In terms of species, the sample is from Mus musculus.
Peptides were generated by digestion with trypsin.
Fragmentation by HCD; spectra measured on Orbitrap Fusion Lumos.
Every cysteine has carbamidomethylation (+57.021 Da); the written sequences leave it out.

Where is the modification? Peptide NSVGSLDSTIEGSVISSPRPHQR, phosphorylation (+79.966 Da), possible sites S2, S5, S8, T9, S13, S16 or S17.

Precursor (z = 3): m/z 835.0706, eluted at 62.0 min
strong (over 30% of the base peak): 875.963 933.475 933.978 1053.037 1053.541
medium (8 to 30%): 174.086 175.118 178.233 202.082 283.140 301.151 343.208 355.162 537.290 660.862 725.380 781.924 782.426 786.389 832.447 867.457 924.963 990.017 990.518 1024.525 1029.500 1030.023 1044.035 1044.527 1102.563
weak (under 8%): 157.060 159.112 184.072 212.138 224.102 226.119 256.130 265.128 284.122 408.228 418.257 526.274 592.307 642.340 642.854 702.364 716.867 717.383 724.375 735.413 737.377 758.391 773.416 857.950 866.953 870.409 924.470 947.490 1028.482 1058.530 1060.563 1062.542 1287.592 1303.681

Checked against b2 at 202.082 and b3 at 301.151: S5 fits, no fit for S2. A fit to y16^2 at 875.963, y17^2 at 933.475 and y18^2 at 990.017 is obtained with S5 and not with S8. Ion evidence (y15^2 at 832.447, y16^2 at 875.963 and y17^2 at 933.475) fits S5, not T9. The site is S5: NSVGS(+79.97)LDSTIEGSVISSPRPHQR.

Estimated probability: 0.99
Ion assignments: 174.086 a2, 175.118 y1, 184.072 b2-H2O, 202.082 b2, 283.140 b3-H2O, 284.122 b3-NH3, 301.151 b3, 537.290 y4, 660.862 y12^2, 716.867 y13-NH3^2, 725.380 y13^2, 773.416 y6-NH3, 781.924 y14^2, 782.426 y14^2 iso1, 832.447 y15^2, 866.953 y16-H2O^2, 867.457 y16-NH3^2, 875.963 y16^2, 924.470 y17-H2O^2, 924.963 y17-NH3^2, 933.475 y17^2, 933.978 y17^2 iso1, 990.017 y18^2, 990.518 y18^2 iso1, 1024.525 y19-H3PO4^2, 1053.037 y20-H3PO4^2, 1053.541 y20-H3PO4^2 iso1, 1060.563 y9-NH3, 1303.681 y12-NH3